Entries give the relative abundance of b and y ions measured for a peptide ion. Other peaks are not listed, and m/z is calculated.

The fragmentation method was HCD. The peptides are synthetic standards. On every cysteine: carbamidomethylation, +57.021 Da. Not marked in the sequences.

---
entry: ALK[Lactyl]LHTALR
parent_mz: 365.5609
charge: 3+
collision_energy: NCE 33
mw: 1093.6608
data:
  175.119: 100  # y1+
  185.128: 10  # b2+
  288.203: 24  # y2+
  299.177: 34  # y5++
  355.719: 6  # y6++
  359.240: 42  # y3+
  385.245: 7  # b3+
  455.777: 18  # y7++
  460.288: 62  # y4+
  512.319: 5  # y8++
  597.347: 57  # y5+
  710.431: 49  # y6+
  910.547: 5  # y7+

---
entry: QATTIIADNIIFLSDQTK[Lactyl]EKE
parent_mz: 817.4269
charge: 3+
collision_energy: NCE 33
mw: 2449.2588
data:
  148.060: 6  # y1+
  200.103: 14  # b2+
  203.103: 2  # y3++
  276.155: 29  # y2+
  301.151: 4  # b3+
  402.198: 5  # b4+
  405.198: 14  # y3+
  515.282: 21  # b5+
  518.743: 2  # y8++
  575.285: 2  # y9++
  605.314: 33  # y4+
  628.366: 23  # b6+
  699.404: 7  # b7+
  706.362: 27  # y5+
  814.430: 18  # b8+
  834.420: 20  # y6+
  876.439: 3  # y14++
  928.473: 53  # b9+
  949.447: 29  # y7+
  1023.541: 31  # b18++
  1036.479: 100  # y8+
  1041.557: 37  # b10+
  1149.563: 52  # y9+
  1154.642: 8  # b11+
  1296.632: 79  # y10+
  1409.716: 28  # y11+

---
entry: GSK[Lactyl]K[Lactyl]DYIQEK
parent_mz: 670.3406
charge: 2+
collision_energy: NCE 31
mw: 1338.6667
data:
  145.061: 19  # b2+
  147.113: 100  # y1+
  276.155: 50  # y2+
  345.177: 50  # b3+
  404.214: 49  # y3+
  498.256: 3  # y7++
  517.298: 20  # y4+
  532.767: 3  # b8++
  545.293: 12  # b4+
  597.288: 28  # b9++
  598.314: 40  # y8++
  641.830: 15  # y9++
  660.320: 7  # b5+
  680.361: 36  # y5+
  795.388: 79  # y6+
  823.383: 3  # b6+
  936.467: 3  # b7+
  995.504: 71  # y7+
  1193.568: 2  # b9+
  1195.620: 1  # y8+

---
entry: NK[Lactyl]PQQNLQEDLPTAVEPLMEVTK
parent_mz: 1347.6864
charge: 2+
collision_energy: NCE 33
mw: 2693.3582
data:
  147.113: 34  # y1+
  315.166: 57  # b2+
  817.449: 84  # y7+
  946.491: 43  # y8+
  1314.697: 100  # y12+

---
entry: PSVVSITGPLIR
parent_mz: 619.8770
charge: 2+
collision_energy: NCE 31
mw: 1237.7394
data:
  175.119: 29  # y1+
  185.092: 48  # b2+
  284.160: 62  # b3+
  288.203: 4  # y2+
  383.229: 20  # b4+
  401.287: 1  # y3+
  470.261: 12  # b5+
  498.340: 8  # y4+
  555.361: 24  # y5+
  656.409: 58  # y6+
  684.393: 5  # b7+
  769.493: 32  # y7+
  856.525: 100  # y8+
  955.594: 71  # y9+
  1054.662: 18  # y10+
  1064.635: 1  # b11+
  1141.694: 18  # y11+

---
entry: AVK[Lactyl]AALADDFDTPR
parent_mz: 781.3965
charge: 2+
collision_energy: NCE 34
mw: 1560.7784
data:
  171.113: 12  # b2+
  175.119: 20  # y1+
  272.172: 14  # y2+
  371.229: 59  # b3+
  373.219: 43  # y3+
  442.266: 20  # b4+
  488.246: 6  # y4+
  513.303: 20  # b5+
  635.315: 36  # y5+
  750.342: 27  # y6+
  812.451: 3  # b8+
  865.369: 30  # y7+
  936.406: 81  # y8+
  1049.490: 62  # y9+
  1120.527: 86  # y10+
  1191.564: 100  # y11+
  1391.680: 18  # y12+

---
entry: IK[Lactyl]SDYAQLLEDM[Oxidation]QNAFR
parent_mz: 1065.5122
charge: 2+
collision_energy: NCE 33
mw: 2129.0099
data:
  175.119: 50  # y1+
  314.207: 100  # b2+
  322.187: 10  # y2+
  393.224: 10  # y3+
  401.239: 17  # b3+
  507.267: 7  # y4+
  516.266: 11  # b4+
  782.361: 16  # y6+
  878.425: 9  # b7+
  897.388: 20  # y7+
  991.509: 8  # b8+
  1026.431: 28  # y8+
  1139.515: 39  # y9+
  1252.599: 26  # y10+
  1380.658: 20  # y11+
  1614.758: 9  # y13+

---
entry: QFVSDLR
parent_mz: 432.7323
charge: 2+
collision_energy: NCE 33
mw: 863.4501
data:
  175.119: 61  # y1+
  276.134: 4  # b2+
  288.203: 2  # y2+
  490.262: 100  # y4+
  589.330: 59  # y5+
  736.399: 4  # y6+

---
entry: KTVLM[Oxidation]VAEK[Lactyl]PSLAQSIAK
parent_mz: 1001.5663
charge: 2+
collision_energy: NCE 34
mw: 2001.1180
data:
  147.113: 14  # y1+
  218.150: 33  # y2+
  329.218: 6  # b3+
  418.266: 79  # y4+
  546.325: 46  # y5+
  617.362: 100  # y6+
  817.478: 51  # y8+
  928.514: 21  # b17++
  1314.726: 8  # y12+

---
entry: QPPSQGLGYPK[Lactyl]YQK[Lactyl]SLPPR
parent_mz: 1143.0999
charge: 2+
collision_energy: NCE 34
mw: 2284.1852
data:
  175.119: 31  # y1+
  226.119: 13  # b2+
  272.172: 11  # y2+
  369.224: 76  # y3+
  569.341: 14  # y5+
  1079.071: 18  # y18++
  1357.747: 100  # y10+
  1520.811: 14  # y11+
  1577.832: 50  # y12+
  1747.938: 24  # y14+

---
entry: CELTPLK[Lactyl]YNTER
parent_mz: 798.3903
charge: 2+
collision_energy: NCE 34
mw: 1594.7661
data:
  175.119: 15  # y1+
  519.252: 5  # y4+
  546.788: 4  # y8++
  682.315: 12  # y5+
  882.432: 11  # y6+
  995.516: 7  # y7+
  1092.568: 100  # y8+
  1193.616: 22  # y9+
  1306.700: 12  # y10+

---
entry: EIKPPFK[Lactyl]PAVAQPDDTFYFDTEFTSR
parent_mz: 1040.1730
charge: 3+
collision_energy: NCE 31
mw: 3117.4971
data:
  175.119: 32  # y1+
  243.134: 25  # b2+
  262.151: 47  # y2+
  363.199: 25  # y3+
  371.229: 10  # b3+
  468.282: 66  # b4+
  505.289: 6  # b8++
  510.267: 32  # y4+
  639.310: 14  # y5+
  740.357: 55  # y6+
  855.384: 53  # y7+
  870.873: 33  # y14++
  912.519: 8  # b7+
  1002.453: 33  # y8+
  1009.572: 40  # b8+
  1080.609: 12  # b9+
  1165.516: 100  # y9+
  1179.677: 11  # b10+
  1250.714: 43  # b11+
  1277.592: 37  # y21++
  1312.584: 41  # y10+
  1374.645: 67  # y23++
  1378.773: 11  # b12+
  1413.632: 14  # y11+
  1528.659: 7  # y12+
  1740.739: 7  # y14+
  1939.834: 8  # y16+